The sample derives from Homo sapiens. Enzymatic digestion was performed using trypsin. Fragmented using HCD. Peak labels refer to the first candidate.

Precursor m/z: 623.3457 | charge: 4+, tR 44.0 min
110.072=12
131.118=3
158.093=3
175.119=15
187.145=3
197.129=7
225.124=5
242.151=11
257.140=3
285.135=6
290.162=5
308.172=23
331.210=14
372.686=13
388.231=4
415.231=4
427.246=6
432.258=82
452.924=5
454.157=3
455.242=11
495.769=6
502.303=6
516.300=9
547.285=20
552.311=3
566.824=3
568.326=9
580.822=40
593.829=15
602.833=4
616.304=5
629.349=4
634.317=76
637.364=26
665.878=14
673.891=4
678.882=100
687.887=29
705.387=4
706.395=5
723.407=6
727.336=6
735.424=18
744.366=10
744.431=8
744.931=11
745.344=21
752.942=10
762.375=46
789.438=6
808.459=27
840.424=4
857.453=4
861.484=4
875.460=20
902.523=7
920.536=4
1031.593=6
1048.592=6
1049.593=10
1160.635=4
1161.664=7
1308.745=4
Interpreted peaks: 110.072 immonium H | 158.093 y1-NH3 | 175.119 y1 | 242.151 int. LQ | 257.140 int. HF-CO | 285.135 int. HF | 290.162 b3-H2O | 308.172 b3 | 331.210 y3 | 372.686 y7-H2O^2 | 415.231 y4-NH3 | 427.246 a4 | 432.258 y4 | 455.242 b4 | 516.300 b9^2 | 547.285 y5 | 568.326 b5 | 580.822 b10^2 | 616.304 y6-H2O | 634.317 y6 | 637.364 b11^2 | 665.878 y12^2 | 678.882 b12-H2O^2 | 687.887 b12^2 | 705.387 b6 | 735.424 b13-H2O^2 | 744.366 y7-H2O | 744.431 b13^2 | 744.931 b13^2 13C | 745.344 y7-NH3 | 762.375 y7 | 808.459 b14^2 | 857.453 y8-H2O | 861.484 b7 | 875.460 y8 | 1031.593 b9 | 1160.635 b10
Ranking:
1. VAHFIHRGIELTLQIQSDTGVR (confident)
Formula: C110H180N34O32
Calculated mass: 2489.3503 Da
Protein match: Serine hydroxymethyltransferase, cytosolic (SHMT1, P34896)
Measured neutral mass: 2489.354 Da
Order not fixed by the main ion series: V1-H3, G8-I9, G20-V21